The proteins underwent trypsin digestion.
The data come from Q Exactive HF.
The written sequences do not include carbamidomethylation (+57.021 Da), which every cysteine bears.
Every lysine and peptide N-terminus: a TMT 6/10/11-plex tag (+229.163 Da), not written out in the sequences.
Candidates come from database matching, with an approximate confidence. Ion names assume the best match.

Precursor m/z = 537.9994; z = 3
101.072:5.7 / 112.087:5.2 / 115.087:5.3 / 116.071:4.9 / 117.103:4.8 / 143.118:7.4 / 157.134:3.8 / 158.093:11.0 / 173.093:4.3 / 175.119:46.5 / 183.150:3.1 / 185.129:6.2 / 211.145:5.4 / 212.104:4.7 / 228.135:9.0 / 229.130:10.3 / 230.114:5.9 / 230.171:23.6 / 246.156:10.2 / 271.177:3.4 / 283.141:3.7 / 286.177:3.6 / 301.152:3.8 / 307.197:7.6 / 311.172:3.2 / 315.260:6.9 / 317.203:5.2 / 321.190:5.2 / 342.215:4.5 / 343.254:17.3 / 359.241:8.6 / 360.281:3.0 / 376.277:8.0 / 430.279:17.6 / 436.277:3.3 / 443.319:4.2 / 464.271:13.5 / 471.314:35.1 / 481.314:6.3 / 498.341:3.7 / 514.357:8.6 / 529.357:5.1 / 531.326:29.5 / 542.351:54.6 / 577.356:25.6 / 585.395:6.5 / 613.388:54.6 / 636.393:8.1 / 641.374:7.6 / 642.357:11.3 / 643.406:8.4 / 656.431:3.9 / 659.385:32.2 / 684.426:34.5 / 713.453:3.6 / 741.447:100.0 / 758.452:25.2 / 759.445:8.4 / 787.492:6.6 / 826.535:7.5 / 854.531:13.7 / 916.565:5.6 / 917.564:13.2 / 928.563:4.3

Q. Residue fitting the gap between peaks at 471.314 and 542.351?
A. Gap: 71.037 | Match: alanine (A) | Residue mass: 71.037

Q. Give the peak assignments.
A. [(101.072, "Imm-Q"), (112.087, "Imm-R-17"), (157.134, "int. AL-28"), (158.093, "y(1)-17"), (173.093, "int. TA"), (175.119, "y(1)"), (185.129, "int. AL"), (212.104, "int. QT-18"), (228.135, "int. VQ"), (229.130, "y(2)-17"), (230.114, "int. QT"), (230.171, "tag ion"), (246.156, "y(2)"), (283.141, "int. QTA-18"), (286.177, "int. TAL"), (301.152, "int. QTA"), (315.260, "a(1)"), (321.190, "y(6)-18^2"), (342.215, "y(3)-17"), (343.254, "b(1)"), (359.241, "y(3)"), (430.279, "y(4)"), (436.277, "y(8)^2"), (443.319, "a(2)"), (471.314, "b(2)"), (514.357, "a(3)"), (531.326, "y(5)"), (542.351, "b(3)"), (585.395, "a(4)"), (613.388, "b(4)"), (641.374, "y(6)-18"), (642.357, "y(6)-17"), (656.431, "a(5)"), (659.385, "y(6)"), (684.426, "b(5)"), (713.453, "a(6)"), (741.447, "b(6)"), (758.452, "y(7)"), (826.535, "a(7)"), (854.531, "b(7)"), (928.563, "y(9)")]

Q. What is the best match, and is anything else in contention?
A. LQAAAGIVQTALAR
Reliability: almost certain, 99%